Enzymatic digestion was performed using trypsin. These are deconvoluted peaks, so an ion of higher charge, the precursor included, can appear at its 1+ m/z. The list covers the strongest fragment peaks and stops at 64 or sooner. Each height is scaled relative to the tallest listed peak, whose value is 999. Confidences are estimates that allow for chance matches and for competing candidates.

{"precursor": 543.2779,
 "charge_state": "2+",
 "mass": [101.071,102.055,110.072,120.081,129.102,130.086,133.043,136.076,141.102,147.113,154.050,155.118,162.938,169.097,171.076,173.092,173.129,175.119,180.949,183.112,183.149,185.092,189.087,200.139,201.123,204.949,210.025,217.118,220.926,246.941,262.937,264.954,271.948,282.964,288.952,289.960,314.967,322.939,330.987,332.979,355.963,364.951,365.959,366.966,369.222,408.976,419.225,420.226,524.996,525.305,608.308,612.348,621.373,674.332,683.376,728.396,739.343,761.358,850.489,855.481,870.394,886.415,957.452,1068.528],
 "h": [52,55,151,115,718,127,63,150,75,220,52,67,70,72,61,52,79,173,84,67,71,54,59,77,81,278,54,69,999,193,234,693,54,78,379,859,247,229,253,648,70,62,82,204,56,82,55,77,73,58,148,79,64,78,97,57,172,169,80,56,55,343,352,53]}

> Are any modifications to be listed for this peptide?
Yes. Mods: carbamidomethylation on C7.

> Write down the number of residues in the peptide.
9 residues long.

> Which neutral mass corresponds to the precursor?
A neutral mass of 1084.541 Da follows from (m/z − 1.00728) × 2.

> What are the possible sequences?
KAFMSTC[+57.0215]LK, probability 0.99

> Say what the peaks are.
120.081 immonium F | 129.102 y1-H2O | 130.086 y1-NH3 | 133.043 immonium C(cam) | 147.113 y1 | 183.112 b2-NH3 | 200.139 b2 | 420.226 y3 | 608.308 y5 | 739.343 y6 | 886.415 y7 | 957.452 y8